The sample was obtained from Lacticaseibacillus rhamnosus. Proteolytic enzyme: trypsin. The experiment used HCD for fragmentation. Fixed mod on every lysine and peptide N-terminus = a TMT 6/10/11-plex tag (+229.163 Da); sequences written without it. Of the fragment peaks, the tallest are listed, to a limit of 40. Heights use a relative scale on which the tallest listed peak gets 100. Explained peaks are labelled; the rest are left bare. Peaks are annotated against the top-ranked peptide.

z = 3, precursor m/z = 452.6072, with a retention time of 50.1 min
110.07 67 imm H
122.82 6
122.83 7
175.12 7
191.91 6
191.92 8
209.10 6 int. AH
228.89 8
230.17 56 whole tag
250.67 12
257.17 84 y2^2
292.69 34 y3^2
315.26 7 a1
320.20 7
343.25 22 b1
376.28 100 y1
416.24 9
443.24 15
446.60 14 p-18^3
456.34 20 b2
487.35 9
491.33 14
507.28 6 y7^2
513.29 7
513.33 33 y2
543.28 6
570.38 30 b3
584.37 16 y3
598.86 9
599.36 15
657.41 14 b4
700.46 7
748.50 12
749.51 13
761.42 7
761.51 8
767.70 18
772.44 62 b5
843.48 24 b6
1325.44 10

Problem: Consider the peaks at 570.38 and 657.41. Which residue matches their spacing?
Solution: They sit 87.03 apart, and that matches serine (S) (residue mass 87.03).

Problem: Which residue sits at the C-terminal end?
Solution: Lysine [K].

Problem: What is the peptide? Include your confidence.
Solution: LLNSDAHK (confidence 99%)

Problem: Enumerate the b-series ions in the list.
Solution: b1, b2, b3, b4, b5 and b6.